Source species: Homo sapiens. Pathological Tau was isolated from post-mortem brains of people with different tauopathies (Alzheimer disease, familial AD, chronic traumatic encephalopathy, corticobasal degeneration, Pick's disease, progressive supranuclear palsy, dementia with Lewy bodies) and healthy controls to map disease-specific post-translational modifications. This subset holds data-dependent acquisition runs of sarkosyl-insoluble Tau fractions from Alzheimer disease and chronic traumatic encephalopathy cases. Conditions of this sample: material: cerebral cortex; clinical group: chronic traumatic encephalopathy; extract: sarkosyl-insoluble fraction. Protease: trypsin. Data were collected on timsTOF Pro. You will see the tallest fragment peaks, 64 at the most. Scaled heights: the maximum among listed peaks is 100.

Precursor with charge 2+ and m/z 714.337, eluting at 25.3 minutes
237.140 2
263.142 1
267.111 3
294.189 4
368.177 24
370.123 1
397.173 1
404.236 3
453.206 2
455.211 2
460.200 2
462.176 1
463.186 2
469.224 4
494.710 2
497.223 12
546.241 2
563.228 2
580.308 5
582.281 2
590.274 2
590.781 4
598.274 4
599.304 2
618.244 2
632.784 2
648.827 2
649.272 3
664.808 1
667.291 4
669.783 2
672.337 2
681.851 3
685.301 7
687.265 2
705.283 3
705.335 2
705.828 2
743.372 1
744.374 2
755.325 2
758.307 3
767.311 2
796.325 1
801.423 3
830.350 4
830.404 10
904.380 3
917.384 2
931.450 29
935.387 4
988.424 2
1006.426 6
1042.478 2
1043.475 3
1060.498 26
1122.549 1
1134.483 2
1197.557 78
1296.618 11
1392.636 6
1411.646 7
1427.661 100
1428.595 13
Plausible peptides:
* MVHETSYSAQFK 0.99
Modifications: none; Theoretical neutral mass: 1426.6551 Da; Cleavages seen: 10 of 11; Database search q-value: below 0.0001; Protein: Microtubule-associated protein 6 (MAP6, Q96JE9); Location: 330-341; Observed mass: 1426.659 Da
Peak identities:
p 1427.661
y10 1197.557
y8 931.450
y9 1060.498
b3 368.177
b4 497.223
y11 1296.618
y7 830.404
b6 685.301
b9 1006.426
y5 580.308
a4 469.224
b6-18 667.291
b5 598.274
b7-18 830.350
b8 935.387
y9-17 1043.475
internal-HE 267.111
y10-18^2+ 590.274
p-17^2+ 705.828
b10 1134.483
y9-18 1042.478
b9-18^2+ 494.710
b8-18 917.384
y11^2+ 648.827
b9-18 988.424
p-18^2+ 705.335
y6 743.372